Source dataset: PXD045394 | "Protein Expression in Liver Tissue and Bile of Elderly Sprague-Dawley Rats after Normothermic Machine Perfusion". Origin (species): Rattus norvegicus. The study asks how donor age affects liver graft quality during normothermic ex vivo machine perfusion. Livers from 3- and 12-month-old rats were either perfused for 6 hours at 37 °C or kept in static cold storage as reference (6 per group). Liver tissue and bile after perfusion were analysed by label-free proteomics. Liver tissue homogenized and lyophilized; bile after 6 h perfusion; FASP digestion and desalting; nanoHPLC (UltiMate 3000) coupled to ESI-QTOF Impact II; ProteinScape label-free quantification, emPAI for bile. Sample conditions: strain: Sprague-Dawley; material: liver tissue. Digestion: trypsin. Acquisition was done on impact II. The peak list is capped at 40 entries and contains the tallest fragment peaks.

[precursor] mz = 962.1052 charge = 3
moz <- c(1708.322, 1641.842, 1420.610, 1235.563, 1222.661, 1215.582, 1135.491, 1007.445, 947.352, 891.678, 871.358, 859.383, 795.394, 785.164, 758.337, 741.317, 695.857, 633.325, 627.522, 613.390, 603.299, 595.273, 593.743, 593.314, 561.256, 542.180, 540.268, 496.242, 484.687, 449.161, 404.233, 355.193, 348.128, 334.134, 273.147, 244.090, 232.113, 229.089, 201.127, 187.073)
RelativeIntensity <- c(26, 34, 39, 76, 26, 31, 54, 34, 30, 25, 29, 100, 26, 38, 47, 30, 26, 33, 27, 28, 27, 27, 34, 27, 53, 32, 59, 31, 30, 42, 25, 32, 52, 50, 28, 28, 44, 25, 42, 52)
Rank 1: GM(+15.99)WGLVNNAGISTFGEVEFTSMETYK (low, 60%); alternatively none of these (low, 40%)
Precursor neutral mass: 2883.294 Da
Interpreted peaks: 859.38 y7; 540.27 y4; 1135.49 y9; 561.26 b5; 758.34 y6; 1420.61 y12; 741.32 y6-NH3